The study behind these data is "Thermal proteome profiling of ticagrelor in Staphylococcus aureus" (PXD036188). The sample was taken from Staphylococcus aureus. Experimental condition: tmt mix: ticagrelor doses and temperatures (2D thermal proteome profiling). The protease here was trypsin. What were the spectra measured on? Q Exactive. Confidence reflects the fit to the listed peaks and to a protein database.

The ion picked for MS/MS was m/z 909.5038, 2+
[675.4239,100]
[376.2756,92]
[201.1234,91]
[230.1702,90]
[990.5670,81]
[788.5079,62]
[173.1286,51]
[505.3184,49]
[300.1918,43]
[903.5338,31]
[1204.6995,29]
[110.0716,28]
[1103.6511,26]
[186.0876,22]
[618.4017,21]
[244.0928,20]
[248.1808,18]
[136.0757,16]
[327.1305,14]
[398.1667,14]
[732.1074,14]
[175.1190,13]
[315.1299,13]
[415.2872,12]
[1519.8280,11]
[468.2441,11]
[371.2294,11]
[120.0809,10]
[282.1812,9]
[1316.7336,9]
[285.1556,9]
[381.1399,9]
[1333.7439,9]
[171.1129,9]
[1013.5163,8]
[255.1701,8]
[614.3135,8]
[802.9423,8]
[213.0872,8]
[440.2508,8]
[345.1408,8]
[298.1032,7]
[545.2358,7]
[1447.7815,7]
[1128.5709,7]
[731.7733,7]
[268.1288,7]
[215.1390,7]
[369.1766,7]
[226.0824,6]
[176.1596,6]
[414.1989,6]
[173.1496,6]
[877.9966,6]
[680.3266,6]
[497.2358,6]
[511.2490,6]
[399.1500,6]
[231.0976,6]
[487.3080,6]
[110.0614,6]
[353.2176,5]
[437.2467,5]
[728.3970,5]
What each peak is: [(376.2756, "y1"), (505.3184, "y2"), (618.4017, "y3"), (675.4239, "y4"), (788.5079, "y5"), (903.5338, "y6"), (990.5670, "y7"), (1103.6511, "y8"), (1204.6995, "y9"), (1333.7439, "y10"), (1447.7815, "y11"), (201.1234, "b2"), (300.1918, "b3"), (371.2294, "b4"), (614.3135, "b6"), (487.3080, "y2-H2O"), (282.1812, "b3-H2O"), (353.2176, "b4-H2O"), (468.2441, "b5-NH3"), (173.1286, "a2"), (171.1129, "int(VA)"), (186.0876, "int(AN)"), (213.0872, "int(ET-H2O)"), (215.1390, "int(TI)"), (226.0824, "int(NE-H2O)"), (231.0976, "int(ET)"), (244.0928, "int(NE)"), (285.1556, "int(VAN)"), (315.1299, "int(ANE)"), (327.1305, "int(NET-H2O)"), (345.1408, "int(NET)"), (414.1989, "int(VANE)"), (230.1702, "whole tag")]
Sequence: SLVANETISDLGLEK(+229.16), firm
Precursor mass error: -3.0 ppm | Matched intensity: 77% | Backbone bonds with an ion: 13 of 14 | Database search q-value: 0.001 | Protein match: Endonuclease MutS2 (mutS2, P65495) | Location: 16-30 | Species: Staphylococcus aureus